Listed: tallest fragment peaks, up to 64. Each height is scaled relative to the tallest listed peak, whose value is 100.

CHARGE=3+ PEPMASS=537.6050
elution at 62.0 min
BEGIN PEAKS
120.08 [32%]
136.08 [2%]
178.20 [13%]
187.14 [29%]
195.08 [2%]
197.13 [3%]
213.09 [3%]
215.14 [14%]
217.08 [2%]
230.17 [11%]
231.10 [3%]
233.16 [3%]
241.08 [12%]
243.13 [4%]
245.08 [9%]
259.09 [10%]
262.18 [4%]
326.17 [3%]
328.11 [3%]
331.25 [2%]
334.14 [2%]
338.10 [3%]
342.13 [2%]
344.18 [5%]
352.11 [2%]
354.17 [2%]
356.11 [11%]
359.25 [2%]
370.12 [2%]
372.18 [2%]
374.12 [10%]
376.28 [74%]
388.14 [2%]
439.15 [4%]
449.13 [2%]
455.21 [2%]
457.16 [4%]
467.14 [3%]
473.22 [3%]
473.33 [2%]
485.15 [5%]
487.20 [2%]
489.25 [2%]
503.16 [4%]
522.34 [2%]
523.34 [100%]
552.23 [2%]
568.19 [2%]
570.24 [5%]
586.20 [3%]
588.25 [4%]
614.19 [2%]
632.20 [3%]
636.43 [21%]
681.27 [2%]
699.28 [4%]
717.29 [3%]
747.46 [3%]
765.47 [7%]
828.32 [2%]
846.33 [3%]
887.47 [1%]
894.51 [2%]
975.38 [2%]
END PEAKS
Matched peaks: 120.08 (F immonium), 187.14 (a(2)), 197.13 (b(2)-18), 215.14 (b(2)), 217.08 (internal ED-28), 230.17 (intact tag), 231.10 (internal EE-28), 241.08 (internal EE-18), 243.13 (internal LE), 245.08 (internal ED), 259.09 (internal EE), 262.18 (y(2)^2+), 326.17 (b(3)-18), 344.18 (b(3)), 354.17 (internal LEE-18), 356.11 (internal EED-18), 359.25 (y(1)-17), 370.12 (internal EEE-18), 372.18 (internal LEE), 374.12 (internal EED), 376.28 (y(1)), 388.14 (internal EEE), 455.21 (b(4)-18), 473.22 (b(4)), 487.20 (internal LEED), 503.16 (internal EEDE), 523.34 (y(2)), 570.24 (b(5)-18), 588.25 (b(5)), 636.43 (y(3)), 699.28 (b(6)-18), 717.29 (b(6)), 747.46 (y(4)-18), 765.47 (y(4)), 828.32 (b(7)-18), 846.33 (b(7)), 894.51 (y(5)), 975.38 (b(8))
Putative peptide: TLEEDEEELFK[TMT6plex], very strong
Monoisotopic mass: 1609.7926 Da
Error: +0.4 ppm
Matched intensity: 85%
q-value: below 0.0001
Protein match: Ran-specific GTPase-activating protein (Ranbp1, P34022)
Location: 40-50
Protein's organism: Mus musculus
Observed mass: 1609.793 Da
Order not shown by the fragments: T1-L2

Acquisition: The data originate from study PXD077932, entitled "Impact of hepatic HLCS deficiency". The sample analysed here came from Mus musculus. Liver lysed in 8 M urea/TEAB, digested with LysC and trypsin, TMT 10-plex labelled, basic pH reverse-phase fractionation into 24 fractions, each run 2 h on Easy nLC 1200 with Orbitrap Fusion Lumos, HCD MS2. The sample: run type: fraction series; material: liver; genotype: Hlcs floxed; time: 24 h fasted; tmt mix: eGFP-injected control and iCre-injected Hlcs liver knockout; fraction: 17. The enzyme used for digestion was trypsin. Precursors were fragmented using HCD; instrument: Orbitrap Fusion Lumos.